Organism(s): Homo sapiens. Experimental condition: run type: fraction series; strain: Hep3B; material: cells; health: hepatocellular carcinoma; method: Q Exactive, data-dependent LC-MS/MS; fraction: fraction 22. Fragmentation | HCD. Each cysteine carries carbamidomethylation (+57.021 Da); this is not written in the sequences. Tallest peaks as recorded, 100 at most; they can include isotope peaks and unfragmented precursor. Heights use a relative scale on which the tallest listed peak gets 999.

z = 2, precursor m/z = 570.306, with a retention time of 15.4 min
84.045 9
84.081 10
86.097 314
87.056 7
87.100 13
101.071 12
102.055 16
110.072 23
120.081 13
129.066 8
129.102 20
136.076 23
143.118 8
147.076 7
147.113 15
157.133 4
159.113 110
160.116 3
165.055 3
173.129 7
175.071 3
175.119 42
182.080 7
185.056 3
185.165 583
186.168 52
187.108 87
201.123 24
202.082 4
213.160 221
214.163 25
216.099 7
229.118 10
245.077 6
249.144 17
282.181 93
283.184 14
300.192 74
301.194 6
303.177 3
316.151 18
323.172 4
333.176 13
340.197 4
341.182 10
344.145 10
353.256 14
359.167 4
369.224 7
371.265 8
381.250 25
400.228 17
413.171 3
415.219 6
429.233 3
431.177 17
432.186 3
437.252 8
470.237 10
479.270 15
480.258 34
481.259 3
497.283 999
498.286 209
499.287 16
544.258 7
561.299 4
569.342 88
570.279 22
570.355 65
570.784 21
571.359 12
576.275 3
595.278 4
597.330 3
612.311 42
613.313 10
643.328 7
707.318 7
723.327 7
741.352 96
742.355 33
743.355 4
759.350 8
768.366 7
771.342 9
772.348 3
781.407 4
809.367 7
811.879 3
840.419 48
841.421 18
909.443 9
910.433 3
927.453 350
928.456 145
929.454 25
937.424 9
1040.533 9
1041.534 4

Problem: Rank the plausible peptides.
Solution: VISVEDPPQR
Confidence: 99%

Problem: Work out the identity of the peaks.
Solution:
y4	497.283
a2	185.165
y8	927.453
immonium L/I	86.097
b2	213.160
y4 isotope	498.286
y8 isotope	928.456
SV-CO internal	159.113
y6	741.352
b3-H2O	282.181
SV internal	187.108
b3	300.192
a2 isotope	186.168
y7	840.419
y5	612.311
y1	175.119
y4-NH3	480.258
y6 isotope	742.355
y8 2nd isotope	929.454
b4-H2O	381.250
b2 isotope	214.163
IS internal	201.123
SVE internal	316.151
y7 isotope	841.421
SVED internal	431.177
y3	400.228
y4 2nd isotope	499.287
immonium E	102.055
y4-H2O	479.270
b3-H2O isotope	283.184
immonium L/I isotope	87.100
immonium Q	101.071
y5 isotope	613.313
VE internal	229.118
VED internal	344.145
y9	1040.533
immonium E-H2O	84.045
y8-H2O	909.443
b6	643.328
IS-CO internal	173.129
ED internal	245.077
b3 isotope	301.194
PPQ internal	323.172
precursor-H2O++	561.299
y9 isotope	1041.534
y6 2nd isotope	743.355
y5-NH3	595.278
y8-NH3	910.433
y4-NH3 isotope	481.259
y2	303.177
SV-CO internal isotope	160.116
ISVE internal	429.233

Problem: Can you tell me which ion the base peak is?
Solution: The signal at m/z 497.283 corresponds to y4, namely the last 4 residues (PPQR), charge 1+.